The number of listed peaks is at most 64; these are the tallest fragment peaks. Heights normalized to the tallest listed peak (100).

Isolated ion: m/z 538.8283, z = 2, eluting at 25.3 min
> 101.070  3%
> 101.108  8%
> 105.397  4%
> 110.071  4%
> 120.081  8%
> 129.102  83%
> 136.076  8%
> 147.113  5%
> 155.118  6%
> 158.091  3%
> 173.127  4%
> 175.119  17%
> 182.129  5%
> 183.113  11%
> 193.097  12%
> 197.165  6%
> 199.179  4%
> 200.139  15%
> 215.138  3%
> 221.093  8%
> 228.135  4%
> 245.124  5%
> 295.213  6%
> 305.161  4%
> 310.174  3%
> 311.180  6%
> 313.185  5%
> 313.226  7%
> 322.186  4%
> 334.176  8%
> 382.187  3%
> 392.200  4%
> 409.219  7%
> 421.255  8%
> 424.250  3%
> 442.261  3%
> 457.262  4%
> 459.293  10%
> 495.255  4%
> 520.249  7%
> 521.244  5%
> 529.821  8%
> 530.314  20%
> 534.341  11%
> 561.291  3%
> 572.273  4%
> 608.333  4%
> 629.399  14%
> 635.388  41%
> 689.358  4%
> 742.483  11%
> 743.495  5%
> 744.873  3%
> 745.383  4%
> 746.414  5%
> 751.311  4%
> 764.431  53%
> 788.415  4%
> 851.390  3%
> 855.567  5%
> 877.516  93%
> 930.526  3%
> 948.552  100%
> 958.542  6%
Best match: KALETIVFR - 0.99
PTMs: none
Molecular formula: C50H85N13O13
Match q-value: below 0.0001
Species: Cellulophaga lytica
Precursor neutral mass: 1075.642 Da
Fragment ions: 101.108 is a1, 120.081 is imm F, 158.091 is y1-NH3, 175.119 is y1, 182.129 is b2-H2O, 183.113 is b2-NH3, 200.139 is b2, 215.138 is internal TI, 295.213 is b3-H2O, 305.161 is y2-NH3, 313.226 is b3, 322.186 is y2, 421.255 is y3, 529.821 is precursor-H2O++, 530.314 is precursor-NH3++, 534.341 is y4, 635.388 is y5, 746.414 is y6-H2O, 764.431 is y6, 877.516 is y7, 948.552 is y8

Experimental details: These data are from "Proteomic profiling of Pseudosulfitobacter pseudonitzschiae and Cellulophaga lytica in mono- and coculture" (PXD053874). The study covers Cellulophaga lytica and Pseudosulfitobacter pseudonitzschiae. Sample conditions: material: cells from agar colonies; medium: RMAR agar (1.2% agar). Proteolysis: trypsin. Precursors were fragmented using HCD; instrument: Orbitrap Exploris 480.